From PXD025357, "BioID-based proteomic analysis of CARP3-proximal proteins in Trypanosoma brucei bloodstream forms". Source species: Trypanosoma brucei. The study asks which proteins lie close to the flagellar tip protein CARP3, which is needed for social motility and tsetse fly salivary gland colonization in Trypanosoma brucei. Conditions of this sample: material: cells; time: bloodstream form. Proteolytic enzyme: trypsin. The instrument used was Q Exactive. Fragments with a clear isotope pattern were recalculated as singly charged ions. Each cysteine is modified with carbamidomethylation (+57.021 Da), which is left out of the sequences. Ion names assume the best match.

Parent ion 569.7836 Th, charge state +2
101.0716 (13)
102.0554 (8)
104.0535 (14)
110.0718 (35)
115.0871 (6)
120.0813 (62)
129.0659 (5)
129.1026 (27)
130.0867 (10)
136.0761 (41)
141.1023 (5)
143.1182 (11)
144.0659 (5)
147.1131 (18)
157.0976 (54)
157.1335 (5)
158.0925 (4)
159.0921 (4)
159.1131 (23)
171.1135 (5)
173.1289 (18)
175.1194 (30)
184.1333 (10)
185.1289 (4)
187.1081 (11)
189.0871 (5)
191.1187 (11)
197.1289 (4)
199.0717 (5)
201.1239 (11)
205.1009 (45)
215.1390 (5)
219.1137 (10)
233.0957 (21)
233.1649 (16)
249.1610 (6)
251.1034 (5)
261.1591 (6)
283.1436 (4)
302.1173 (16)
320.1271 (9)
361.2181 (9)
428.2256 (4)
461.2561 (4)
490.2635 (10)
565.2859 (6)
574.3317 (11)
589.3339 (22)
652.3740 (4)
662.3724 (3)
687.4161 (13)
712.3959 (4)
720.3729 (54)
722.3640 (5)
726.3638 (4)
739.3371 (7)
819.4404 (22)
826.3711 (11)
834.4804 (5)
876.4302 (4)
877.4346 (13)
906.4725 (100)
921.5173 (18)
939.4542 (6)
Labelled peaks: 906.4725 -> y8, 720.3729 -> y6, 205.1009 -> a2, 175.1194 -> y1, 819.4404 -> y7, 589.3339 -> y5, 233.0957 -> b2, 302.1173 -> b3-H2O, 104.0535 -> M immonium, 490.2635 -> y4, 320.1271 -> b3, 361.2181 -> y3, 102.0554 -> E immonium, 158.0925 -> y1-NH3
Peptide call: TMSVMVESVR
Assignment confidence: 0.99
Error: +0.4 ppm | Backbone bonds with an ion: 7 of 9 | From protein: Rib72 protein-like protein (Tb10.6k15.2920, Q38AJ5) | Taxon: Trypanosoma brucei